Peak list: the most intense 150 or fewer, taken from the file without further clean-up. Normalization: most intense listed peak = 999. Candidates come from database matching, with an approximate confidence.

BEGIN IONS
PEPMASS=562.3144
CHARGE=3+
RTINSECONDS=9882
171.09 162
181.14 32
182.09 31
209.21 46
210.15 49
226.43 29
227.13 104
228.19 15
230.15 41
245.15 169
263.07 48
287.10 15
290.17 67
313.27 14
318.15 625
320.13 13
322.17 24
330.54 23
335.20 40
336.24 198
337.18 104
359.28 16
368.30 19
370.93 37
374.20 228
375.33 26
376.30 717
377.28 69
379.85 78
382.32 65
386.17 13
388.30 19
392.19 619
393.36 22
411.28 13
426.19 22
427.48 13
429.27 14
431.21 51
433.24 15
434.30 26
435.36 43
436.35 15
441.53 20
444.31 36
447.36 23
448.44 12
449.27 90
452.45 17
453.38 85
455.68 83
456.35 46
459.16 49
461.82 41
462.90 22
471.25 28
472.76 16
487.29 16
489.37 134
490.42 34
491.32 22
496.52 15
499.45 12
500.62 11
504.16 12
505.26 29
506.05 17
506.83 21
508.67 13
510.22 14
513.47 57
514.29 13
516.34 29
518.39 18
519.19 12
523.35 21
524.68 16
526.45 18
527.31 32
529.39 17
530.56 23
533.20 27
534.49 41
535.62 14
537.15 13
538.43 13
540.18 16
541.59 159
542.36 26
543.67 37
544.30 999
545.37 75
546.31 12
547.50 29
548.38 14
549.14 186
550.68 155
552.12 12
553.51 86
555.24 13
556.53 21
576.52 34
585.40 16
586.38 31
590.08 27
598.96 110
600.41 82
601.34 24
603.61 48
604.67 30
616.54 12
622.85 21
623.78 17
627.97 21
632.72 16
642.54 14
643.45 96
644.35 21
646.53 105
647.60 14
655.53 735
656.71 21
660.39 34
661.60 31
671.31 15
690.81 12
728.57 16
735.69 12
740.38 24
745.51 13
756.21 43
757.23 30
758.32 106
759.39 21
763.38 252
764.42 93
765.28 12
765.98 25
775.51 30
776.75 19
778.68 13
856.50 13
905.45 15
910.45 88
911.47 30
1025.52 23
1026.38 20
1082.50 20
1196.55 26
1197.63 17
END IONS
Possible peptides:
1. (+229.16)-LQEYFDGNLK(+229.16) [high]
Formula: C72[13C]8H123N15[15N]2O22; Calculated mass: 1683.9238 Da; Backbone bonds with an ion: 7 of 9; Protein match: Protein disulfide-isomerase A3 (Pdia3, P27773); Residues: 353-362; Cleavage: one end was not made by the enzyme; Stretches of unproven order: L1-E3
Ions assigned: 376.30 [y1]; 489.37 [y2]; 245.15 [y2++]; 660.39 [y4]; 775.51 [y5]; 461.82 [y6++]; 600.41 [b3]; 763.38 [b4]; 910.45 [b5]; 455.68 [b5++]; 1025.52 [b6]; 541.59 [b7++]; 655.53 [b9++]; 643.45 [y4-NH3]; 758.32 [y5-NH3]; 646.53 [b9-H2O++]; 453.38 [b2-H2O or y6-NH3++]; 598.96 [b8++ or y8-H2O++]; 377.28 [y1 13C]; 490.42 [y2 13C]; 601.34 [b3 13C]; 644.35 [y4-NH3 13C]; 759.39 [y5-NH3 13C]; 764.42 [b4 13C]; 911.47 [b5 13C]

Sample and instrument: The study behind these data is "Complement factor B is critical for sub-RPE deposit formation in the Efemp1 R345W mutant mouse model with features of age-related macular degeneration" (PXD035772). Sample: Mus musculus. Peptides were produced with trypsin as the protease. The fragmentation method was CID, and the measurements were made on Orbitrap Fusion Lumos. Fragment tolerance: 0.5 m/z.